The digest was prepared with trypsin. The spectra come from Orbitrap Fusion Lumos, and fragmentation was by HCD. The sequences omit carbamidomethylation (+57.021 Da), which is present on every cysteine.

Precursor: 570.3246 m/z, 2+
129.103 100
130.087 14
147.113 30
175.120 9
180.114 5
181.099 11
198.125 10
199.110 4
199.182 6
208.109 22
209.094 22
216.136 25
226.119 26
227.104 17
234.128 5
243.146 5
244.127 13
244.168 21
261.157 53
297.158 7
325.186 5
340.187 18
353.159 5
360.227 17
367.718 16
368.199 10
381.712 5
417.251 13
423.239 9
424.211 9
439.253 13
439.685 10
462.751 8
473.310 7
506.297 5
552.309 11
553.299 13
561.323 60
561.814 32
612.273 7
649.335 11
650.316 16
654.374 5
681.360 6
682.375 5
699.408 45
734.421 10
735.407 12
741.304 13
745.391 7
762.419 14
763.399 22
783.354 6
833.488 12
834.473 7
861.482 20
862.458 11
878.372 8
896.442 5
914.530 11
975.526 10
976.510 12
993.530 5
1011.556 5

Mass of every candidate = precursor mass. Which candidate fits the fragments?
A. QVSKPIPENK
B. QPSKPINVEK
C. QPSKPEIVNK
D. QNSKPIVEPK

Choose C, QPSKPEIVNK.

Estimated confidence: almost certain
Peak identities: [(129.103, "y1-18"), (130.087, "y1-17"), (147.113, "y1"), (198.125, "a2"), (199.110, "internal-PE-28"), (208.109, "b2-18"), (209.094, "b2-17"), (216.136, "internal-SK"), (226.119, "b2"), (227.104, "internal-PE"), (243.146, "y2-18"), (244.127, "y2-17"), (261.157, "y2"), (340.187, "internal-PEI"), (360.227, "y3"), (381.712, "b7-18(2+)"), (423.239, "b4-18"), (439.253, "internal-PEIV"), (473.310, "y4"), (506.297, "y9(2+)"), (553.299, "internal-PEIVN"), (561.323, "parent-18(2+)"), (561.814, "parent-17(2+)"), (649.335, "b6-18"), (650.316, "b6-17"), (682.375, "y6-17"), (699.408, "y6"), (762.419, "b7-18"), (763.399, "b7-17"), (861.482, "b8-18"), (914.530, "y8"), (975.526, "b9-18"), (976.510, "b9-17"), (993.530, "b9")]